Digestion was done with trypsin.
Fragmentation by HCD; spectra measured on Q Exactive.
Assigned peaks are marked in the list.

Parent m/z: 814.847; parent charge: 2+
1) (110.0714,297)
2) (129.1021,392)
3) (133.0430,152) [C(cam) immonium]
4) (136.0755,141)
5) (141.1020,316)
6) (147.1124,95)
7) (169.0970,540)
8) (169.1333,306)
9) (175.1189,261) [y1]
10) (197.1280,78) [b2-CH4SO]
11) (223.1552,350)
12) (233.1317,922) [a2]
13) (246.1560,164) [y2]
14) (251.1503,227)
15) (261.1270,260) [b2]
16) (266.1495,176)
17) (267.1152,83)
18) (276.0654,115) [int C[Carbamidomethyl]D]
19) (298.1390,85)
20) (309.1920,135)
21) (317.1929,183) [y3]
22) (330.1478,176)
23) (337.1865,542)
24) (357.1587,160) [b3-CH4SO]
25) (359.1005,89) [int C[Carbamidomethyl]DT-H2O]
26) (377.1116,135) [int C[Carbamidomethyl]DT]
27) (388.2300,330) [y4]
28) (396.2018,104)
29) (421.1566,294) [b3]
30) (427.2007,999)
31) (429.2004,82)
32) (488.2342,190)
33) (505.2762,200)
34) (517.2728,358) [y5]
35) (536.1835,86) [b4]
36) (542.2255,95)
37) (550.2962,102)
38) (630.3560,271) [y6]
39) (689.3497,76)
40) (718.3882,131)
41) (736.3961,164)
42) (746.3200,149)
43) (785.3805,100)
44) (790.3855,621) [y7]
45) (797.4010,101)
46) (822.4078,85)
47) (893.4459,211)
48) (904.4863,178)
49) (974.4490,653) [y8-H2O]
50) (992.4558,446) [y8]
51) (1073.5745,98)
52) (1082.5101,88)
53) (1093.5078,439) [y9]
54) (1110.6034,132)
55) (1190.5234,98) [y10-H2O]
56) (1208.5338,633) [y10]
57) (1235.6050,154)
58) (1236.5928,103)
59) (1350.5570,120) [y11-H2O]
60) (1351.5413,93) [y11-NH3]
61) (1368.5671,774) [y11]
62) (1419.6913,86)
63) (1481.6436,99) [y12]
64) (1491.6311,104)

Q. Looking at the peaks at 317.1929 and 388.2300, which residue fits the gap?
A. The separation is 71.0371, consistent with alanine (A) at residue mass 71.0371.

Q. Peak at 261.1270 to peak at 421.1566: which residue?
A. For a gap of 160.0296, the match is cysteine (C) with carbamidomethylation, with residue mass 160.0306.

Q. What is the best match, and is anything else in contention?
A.
* M[Oxidation]LC[Carbamidomethyl]DTW[Oxidation]C[Carbamidomethyl]IEAAAR (prob. 0.90)

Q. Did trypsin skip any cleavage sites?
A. No site was missed.

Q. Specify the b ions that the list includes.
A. b2, b3 and b4.

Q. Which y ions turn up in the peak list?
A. y1, y2, y3, y4, y5, y6, y7, y8, y9, y10, y11 and y12.